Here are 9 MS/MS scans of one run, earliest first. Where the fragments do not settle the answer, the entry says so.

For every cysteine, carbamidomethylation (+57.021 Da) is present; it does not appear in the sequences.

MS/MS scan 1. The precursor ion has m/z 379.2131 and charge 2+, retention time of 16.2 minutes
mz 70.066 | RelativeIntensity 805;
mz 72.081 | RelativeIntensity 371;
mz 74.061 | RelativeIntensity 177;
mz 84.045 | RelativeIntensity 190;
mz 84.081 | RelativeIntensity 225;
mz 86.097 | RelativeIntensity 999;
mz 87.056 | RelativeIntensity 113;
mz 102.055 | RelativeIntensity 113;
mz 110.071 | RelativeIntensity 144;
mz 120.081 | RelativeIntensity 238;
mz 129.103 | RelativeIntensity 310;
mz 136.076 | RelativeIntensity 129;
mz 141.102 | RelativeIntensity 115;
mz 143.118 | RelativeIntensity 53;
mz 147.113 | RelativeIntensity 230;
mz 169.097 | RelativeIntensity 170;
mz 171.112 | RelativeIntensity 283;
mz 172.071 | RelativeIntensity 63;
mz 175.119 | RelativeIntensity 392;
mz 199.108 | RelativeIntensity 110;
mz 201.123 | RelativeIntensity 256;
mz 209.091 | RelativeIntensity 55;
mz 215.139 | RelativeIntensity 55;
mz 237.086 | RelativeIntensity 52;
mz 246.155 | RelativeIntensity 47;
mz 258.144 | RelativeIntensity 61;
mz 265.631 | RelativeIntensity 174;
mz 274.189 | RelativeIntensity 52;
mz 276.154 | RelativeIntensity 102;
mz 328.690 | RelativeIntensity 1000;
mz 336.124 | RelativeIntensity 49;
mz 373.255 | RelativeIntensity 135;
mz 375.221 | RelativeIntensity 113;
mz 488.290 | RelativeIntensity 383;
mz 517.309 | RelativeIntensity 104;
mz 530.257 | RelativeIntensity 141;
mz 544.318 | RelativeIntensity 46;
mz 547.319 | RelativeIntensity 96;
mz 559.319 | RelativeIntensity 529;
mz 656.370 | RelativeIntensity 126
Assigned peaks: y6++ at 328.690 | immonium P at 70.066 | y5+ at 559.319 | y1+ at 175.119 | immonium V at 72.081 | a2+ at 171.112 | a1+ at 74.061 | internal PA at 169.097 | y3+ at 373.255 | y6+ at 656.370 | internal PA-CO at 141.102 | b2+ at 199.108 | y2+ at 274.189
Rank 1: TPADVVR [95%]
Formula: C32H56N10O11
Backbone bonds with an ion: 5 of 6
Order not shown by the fragments: A3-D4

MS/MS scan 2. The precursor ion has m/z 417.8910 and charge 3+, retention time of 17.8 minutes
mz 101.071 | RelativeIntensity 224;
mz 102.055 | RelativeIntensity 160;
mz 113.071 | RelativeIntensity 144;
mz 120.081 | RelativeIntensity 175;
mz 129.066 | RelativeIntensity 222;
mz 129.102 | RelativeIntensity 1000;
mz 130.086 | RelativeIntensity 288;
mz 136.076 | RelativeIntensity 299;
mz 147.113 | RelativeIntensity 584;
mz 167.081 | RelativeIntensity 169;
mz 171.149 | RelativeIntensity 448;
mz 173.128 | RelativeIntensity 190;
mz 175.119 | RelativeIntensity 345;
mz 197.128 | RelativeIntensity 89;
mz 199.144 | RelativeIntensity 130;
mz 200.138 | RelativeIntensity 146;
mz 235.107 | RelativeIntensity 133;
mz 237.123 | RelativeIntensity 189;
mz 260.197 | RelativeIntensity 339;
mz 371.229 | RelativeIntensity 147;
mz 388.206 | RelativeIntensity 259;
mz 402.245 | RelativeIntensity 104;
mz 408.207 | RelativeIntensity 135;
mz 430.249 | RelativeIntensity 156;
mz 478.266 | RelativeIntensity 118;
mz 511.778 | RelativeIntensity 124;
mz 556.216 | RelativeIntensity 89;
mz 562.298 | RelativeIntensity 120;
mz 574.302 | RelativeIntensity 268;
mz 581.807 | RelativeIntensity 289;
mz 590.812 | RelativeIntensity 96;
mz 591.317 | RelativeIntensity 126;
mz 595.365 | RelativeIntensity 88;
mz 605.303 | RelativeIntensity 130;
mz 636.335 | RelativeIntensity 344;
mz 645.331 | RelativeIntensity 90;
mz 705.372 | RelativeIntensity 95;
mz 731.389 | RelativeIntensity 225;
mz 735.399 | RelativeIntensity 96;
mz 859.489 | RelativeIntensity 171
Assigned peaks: nothing assigned
Rank 1: unassigned

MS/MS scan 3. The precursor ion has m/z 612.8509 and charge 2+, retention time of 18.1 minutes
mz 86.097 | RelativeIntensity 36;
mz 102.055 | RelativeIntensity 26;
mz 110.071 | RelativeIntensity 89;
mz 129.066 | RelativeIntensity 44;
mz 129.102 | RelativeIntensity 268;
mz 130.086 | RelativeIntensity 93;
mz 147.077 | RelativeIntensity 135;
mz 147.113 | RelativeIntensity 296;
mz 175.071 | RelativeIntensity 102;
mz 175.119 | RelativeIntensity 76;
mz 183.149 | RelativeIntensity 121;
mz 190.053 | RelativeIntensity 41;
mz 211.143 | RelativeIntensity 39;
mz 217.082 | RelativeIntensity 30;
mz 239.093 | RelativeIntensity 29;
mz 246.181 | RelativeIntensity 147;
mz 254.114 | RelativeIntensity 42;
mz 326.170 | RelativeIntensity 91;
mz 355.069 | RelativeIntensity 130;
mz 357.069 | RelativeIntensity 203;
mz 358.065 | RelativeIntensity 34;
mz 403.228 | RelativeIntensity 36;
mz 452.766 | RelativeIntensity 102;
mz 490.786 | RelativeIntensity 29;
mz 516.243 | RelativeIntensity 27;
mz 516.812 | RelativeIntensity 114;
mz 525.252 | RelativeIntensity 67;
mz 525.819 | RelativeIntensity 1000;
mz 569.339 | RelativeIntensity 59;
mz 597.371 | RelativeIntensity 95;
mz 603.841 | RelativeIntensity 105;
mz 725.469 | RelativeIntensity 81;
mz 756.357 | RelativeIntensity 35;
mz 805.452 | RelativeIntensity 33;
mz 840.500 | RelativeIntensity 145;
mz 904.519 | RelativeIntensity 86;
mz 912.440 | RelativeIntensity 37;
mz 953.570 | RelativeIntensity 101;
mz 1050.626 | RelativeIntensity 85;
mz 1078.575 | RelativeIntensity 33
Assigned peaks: y9++ at 525.819 | y1+ at 147.113 | y1-H2O+ at 129.102 | y2+ at 246.181 | y7+ at 840.500 | a2+ at 147.077 | internal PL-CO at 183.149 | y9-H2O++ at 516.812 | prec-H2O++ at 603.841 | b2+ at 175.071 | y8+ at 953.570 | y5+ at 597.371 | y1-NH3+ at 130.086 | internal PLD at 326.170 | immonium H at 110.071 | y9+ at 1050.626 | y6+ at 725.469 | y10++ at 569.339 | b3-H2O+ at 254.114 | internal PL at 211.143 | immonium L/I at 86.097 | b10+ at 1078.575
Rank 1: SSPLDKHTLVK [99%]
Formula: C54H93N15O17
Backbone bonds with an ion: 8 of 10
Order not shown by the fragments: H7-L9

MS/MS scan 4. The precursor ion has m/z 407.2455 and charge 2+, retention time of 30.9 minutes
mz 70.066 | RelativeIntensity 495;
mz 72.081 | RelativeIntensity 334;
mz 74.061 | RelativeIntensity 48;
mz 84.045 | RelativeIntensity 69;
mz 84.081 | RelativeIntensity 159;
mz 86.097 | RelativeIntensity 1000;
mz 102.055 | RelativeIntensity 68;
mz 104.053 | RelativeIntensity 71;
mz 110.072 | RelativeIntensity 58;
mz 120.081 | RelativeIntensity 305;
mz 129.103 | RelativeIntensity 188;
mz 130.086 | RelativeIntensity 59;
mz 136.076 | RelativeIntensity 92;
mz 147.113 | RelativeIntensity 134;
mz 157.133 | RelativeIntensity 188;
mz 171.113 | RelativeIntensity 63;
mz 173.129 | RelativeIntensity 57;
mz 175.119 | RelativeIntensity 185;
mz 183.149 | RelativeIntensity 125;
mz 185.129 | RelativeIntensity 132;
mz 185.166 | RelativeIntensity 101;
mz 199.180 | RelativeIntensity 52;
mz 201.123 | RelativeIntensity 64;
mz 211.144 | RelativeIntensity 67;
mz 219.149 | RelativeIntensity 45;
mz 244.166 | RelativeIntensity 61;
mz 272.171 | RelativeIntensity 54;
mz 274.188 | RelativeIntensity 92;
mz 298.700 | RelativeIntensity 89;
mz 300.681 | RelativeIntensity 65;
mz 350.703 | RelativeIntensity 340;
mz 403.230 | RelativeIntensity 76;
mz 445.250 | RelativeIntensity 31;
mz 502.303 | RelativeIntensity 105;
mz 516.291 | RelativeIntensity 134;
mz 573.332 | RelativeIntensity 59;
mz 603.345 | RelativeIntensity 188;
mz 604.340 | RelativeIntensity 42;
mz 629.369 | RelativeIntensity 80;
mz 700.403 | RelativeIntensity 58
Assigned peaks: immonium L/I at 86.097 | immonium P at 70.066 | y6++ at 350.703 | immonium V at 72.081 | y5+ at 603.345 | y1+ at 175.119 | a2+ at 183.149 | y4+ at 502.303 | y2+ at 274.188 | y3+ at 403.230 | immonium E-H2O at 84.045 | immonium E at 102.055 | b2+ at 211.144 | internal TV at 201.123 | y6+ at 700.403 | internal TV-CO at 173.129 | immonium T at 74.061
Rank 1: LPTVEVR [95%]
Formula: C36H64N10O11
Backbone bonds with an ion: 6 of 6
Order not shown by the fragments: none

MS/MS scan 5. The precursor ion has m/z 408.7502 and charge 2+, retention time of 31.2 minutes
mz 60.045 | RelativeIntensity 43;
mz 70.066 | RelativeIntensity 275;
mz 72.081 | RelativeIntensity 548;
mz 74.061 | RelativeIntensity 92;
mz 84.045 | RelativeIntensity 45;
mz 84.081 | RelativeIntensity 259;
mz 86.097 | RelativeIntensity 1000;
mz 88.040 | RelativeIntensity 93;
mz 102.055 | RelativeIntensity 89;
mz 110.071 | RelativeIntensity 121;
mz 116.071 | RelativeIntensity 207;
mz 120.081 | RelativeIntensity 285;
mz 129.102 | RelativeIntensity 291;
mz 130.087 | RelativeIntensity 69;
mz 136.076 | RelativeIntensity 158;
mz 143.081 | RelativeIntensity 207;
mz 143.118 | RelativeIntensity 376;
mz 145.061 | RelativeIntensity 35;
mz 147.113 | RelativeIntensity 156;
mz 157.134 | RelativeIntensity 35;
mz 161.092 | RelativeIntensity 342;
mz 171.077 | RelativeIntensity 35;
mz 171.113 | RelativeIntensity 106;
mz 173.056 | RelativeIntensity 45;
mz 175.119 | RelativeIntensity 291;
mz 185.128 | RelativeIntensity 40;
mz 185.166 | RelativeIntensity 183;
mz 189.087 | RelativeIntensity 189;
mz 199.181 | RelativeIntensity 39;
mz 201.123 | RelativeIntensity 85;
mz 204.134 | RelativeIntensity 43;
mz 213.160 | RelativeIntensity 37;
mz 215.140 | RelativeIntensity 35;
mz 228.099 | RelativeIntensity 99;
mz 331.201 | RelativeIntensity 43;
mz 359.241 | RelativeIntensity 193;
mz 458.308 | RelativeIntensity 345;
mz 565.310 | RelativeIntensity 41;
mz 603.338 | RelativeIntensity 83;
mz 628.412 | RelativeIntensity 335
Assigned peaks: immonium L/I at 86.097 | immonium V at 72.081 | internal GI-CO at 143.118 | y4+ at 458.308 | a2+ at 161.092 | y6+ at 628.412 | y1+ at 175.119 | y3+ at 359.241 | b2+ at 189.087 | internal IV-CO at 185.166 | internal GI at 171.113 | b3-H2O+ at 228.099 | immonium T at 74.061 | a1+ at 60.045 | internal AL at 185.128 | internal IV at 213.160 | internal AL-CO at 157.134 | b2-H2O+ at 171.077
Rank 1: STGIVALR [95%]
Formula: C35H65N11O11
Backbone bonds with an ion: 4 of 7
Order not shown by the fragments: S1-T2, G3-I4, A6-L7

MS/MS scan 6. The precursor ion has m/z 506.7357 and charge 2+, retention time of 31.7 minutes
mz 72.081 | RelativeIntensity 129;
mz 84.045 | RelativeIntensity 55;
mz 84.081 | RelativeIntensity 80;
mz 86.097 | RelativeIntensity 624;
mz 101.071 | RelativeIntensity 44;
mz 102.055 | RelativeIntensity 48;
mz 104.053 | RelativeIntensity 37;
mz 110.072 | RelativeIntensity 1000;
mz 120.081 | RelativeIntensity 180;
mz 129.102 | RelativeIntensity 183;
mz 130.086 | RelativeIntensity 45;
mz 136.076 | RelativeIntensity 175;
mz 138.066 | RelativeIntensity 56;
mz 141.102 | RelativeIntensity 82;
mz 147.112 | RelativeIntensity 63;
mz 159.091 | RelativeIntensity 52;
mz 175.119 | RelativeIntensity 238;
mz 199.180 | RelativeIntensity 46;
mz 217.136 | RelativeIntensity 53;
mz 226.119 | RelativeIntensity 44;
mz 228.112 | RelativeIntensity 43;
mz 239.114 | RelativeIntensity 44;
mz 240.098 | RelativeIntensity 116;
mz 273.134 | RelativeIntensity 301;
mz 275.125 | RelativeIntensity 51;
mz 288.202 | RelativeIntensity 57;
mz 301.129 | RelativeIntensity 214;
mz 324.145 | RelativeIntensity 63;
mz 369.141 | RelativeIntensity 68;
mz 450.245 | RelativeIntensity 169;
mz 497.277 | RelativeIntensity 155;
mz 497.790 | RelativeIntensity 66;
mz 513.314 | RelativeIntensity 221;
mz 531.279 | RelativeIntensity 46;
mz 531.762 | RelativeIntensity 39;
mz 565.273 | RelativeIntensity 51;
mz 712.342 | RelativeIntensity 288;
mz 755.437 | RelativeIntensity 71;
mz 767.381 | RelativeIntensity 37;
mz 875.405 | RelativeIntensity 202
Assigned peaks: immonium H at 110.072 | a2+ at 273.134 | y5+ at 712.342 | y1+ at 175.119 | b2+ at 301.129 | y6+ at 875.405 | immonium F at 120.081 | immonium Y at 136.076 | y3+ at 450.245 | immonium Q-NH3 at 84.045 | y4+ at 565.273 | immonium Q at 101.071
Rank 1: HYFDFQR [99%]
Formula: C48H61N13O12
Backbone bonds with an ion: 5 of 6
Order not shown by the fragments: F5-Q6

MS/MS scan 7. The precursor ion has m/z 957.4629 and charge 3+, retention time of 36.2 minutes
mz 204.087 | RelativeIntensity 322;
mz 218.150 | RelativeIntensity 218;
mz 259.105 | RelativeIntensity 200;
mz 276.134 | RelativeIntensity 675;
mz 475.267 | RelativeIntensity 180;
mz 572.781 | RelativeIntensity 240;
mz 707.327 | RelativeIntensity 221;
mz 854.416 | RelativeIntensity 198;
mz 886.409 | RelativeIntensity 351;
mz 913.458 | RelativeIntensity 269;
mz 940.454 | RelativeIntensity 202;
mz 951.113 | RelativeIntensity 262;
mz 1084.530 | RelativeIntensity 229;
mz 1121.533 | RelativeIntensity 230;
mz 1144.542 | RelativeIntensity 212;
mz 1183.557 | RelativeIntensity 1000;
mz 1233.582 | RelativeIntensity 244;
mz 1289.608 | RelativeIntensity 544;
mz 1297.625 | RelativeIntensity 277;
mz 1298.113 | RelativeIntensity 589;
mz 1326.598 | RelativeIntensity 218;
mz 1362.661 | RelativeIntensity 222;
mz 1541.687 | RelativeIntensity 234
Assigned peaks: nothing assigned
Rank 1: no confident match

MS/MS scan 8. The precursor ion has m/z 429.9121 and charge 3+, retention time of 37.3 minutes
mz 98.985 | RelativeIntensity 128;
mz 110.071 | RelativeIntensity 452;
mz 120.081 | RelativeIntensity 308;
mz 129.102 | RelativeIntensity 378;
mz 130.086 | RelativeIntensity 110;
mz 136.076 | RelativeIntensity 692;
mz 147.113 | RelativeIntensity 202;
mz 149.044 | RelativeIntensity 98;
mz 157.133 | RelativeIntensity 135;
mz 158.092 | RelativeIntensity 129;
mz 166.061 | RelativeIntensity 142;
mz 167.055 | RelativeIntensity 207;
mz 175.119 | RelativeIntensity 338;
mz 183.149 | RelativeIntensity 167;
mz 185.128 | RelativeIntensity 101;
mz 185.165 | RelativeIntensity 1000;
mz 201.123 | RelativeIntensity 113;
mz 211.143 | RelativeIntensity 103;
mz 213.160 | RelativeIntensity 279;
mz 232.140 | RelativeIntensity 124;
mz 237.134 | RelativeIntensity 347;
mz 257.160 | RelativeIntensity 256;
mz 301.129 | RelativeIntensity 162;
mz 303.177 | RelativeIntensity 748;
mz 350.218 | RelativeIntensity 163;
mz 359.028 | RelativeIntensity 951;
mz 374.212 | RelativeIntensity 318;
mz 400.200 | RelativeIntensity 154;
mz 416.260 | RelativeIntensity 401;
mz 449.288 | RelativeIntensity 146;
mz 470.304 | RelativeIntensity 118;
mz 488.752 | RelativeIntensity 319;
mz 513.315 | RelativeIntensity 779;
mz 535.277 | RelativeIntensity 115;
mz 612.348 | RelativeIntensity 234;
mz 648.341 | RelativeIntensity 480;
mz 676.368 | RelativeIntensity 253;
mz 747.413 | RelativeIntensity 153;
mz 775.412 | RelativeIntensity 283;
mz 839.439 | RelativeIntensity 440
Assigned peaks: a2+ at 185.165 | y5+ at 513.315 | y3+ at 303.177 | immonium Y at 136.076 | immonium H at 110.071 | y7+ at 839.439 | y4+ at 416.260 | internal VH at 237.134 | y1+ at 175.119 | y8++ at 488.752 | b6+ at 775.412 | b2+ at 213.160 | y5++ at 257.160 | b5+ at 612.348 | internal PL-CO at 183.149 | internal LVH at 350.218 | internal HY at 301.129 | internal VHY at 400.200 | a6+ at 747.413 | b4+ at 449.288 | internal LA-CO at 157.133 | y1-NH3+ at 158.092 | y2+ at 232.140 | internal PL at 211.143 | internal LA at 185.128
Rank 1: VLVHYYPLAGR [99%]
Formula: C62H94N16O14
Backbone bonds with an ion: 9 of 10
Order not shown by the fragments: V1-L2

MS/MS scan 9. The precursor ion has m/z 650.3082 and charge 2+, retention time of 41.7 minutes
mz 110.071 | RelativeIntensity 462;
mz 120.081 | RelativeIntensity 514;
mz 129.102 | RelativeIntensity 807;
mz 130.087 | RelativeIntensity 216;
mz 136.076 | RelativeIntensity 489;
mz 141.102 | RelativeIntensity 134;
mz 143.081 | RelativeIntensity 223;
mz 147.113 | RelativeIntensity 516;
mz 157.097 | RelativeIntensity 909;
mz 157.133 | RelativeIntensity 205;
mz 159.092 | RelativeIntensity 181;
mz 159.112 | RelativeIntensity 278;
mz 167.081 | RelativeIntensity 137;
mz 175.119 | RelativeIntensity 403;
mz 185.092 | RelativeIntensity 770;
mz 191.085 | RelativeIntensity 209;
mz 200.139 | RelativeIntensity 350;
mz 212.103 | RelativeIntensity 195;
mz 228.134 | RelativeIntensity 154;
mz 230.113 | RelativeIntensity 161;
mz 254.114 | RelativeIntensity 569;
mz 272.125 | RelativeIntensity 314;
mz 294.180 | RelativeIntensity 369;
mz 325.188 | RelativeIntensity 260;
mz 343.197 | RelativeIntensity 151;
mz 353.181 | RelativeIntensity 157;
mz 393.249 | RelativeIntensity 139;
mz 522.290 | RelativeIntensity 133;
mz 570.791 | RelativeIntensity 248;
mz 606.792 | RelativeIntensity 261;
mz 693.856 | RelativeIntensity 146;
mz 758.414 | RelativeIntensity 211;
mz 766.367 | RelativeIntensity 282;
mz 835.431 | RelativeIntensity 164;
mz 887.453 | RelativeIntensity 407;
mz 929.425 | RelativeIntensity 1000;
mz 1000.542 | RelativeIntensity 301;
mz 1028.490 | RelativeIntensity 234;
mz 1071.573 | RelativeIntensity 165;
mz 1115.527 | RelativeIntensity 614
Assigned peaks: y7+ at 929.425 | a2+ at 157.097 | y1-H2O+ at 129.102 | b2+ at 185.092 | y9+ at 1115.527 | b3-H2O+ at 254.114 | y1+ at 147.113 | immonium F at 120.081 | immonium Y at 136.076 | y2+ at 294.180 | b3+ at 272.125 | y6+ at 766.367 | y10++ at 606.792 | y8+ at 1028.490 | y1-NH3+ at 130.087 | b4-H2O+ at 353.181 | y3+ at 393.249 | b2-H2O+ at 167.081 | y4+ at 522.290
Rank 1: SPSVYDEEVFK [99%]
Formula: C59H86N12O21
Backbone bonds with an ion: 9 of 10
Order not shown by the fragments: D6-E7

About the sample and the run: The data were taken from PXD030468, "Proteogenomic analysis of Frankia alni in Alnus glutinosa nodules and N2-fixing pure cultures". Conditions of this sample: organism: Frankia alni; strain: ACN14a. Cleavage enzyme: trypsin. Data acquired on Q Exactive HF.